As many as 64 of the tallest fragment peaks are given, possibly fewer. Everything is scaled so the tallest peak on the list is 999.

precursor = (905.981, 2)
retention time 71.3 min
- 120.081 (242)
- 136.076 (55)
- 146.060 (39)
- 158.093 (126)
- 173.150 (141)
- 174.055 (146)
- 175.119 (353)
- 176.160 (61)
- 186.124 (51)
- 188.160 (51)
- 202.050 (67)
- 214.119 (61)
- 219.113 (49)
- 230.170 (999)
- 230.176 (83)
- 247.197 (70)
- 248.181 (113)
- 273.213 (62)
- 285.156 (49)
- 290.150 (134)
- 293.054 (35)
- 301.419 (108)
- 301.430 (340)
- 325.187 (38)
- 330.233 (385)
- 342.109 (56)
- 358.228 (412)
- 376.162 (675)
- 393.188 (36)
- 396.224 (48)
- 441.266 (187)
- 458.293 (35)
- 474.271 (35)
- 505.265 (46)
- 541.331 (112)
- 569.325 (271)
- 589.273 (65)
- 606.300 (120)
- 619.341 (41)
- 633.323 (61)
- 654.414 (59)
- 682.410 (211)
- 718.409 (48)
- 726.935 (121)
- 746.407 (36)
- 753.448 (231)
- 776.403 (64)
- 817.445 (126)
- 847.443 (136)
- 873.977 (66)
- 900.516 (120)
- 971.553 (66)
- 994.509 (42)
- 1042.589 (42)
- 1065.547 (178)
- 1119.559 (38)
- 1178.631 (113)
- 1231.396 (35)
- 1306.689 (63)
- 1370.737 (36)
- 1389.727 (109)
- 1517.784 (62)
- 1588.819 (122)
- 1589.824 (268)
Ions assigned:
- y1, 175.119
- y2, 393.188
- y4, 606.300
- y6, 776.403
- y7, 847.443
- y8, 994.509
- y9, 1065.547
- y10, 1178.631
- y11, 1306.689
- b1, 358.228
- b2, 505.265
- b3, 633.323
- b4, 746.407
- b5, 817.445
- y1-17, 158.093
- y2-17, 376.162
- y4-17, 589.273
- y12-64, 1389.727
- b2-64, 441.266
- b3-64, 569.325
- b4-64, 682.410
- b5-64, 753.448
- b6-64, 900.516
- b7-64, 971.553
- b8-64, 1042.589
- a1, 330.233
- a4, 718.409
- precursor-64^2, 873.977
- int AVN, 285.156
- int AFA, 290.150
- imm F, 120.081
- cleaved tag, 230.170
Assignment: (tmt)-QM(ox)QLAFAAVNVW(diox)R
Assignment confidence: 90%
Modified residues: a TMT 6/10/11-plex tag on the N-terminus, oxidation on M2 and dioxidation on W12; Elemental formula: C78[13C]4H128N21[15N]O22S; Matched intensity: 69%; Bond coverage: 10 of 12; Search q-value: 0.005; From protein: Glutamate receptor ionotropic, NMDA 1 (Grin1, P35438); Protein positions: 847-859; Species: Mus musculus; Order taken from the database: A8-V9, N10-V11

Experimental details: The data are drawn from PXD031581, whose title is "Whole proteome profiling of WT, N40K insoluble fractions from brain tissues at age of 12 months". Sample: Mus musculus. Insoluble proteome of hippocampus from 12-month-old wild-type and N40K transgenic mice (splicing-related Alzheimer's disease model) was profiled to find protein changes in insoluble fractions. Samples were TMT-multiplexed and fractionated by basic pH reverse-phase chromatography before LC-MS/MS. Conditions of this sample: run type: fraction series; material: hippocampus; time: 12 months of age; extract: RIPA-insoluble fraction (8 M urea, 2% SDS); tmt mix: wild type and N40K transgenic; fraction: 36. Digestion: trypsin. Measured on Q Exactive HF (HCD).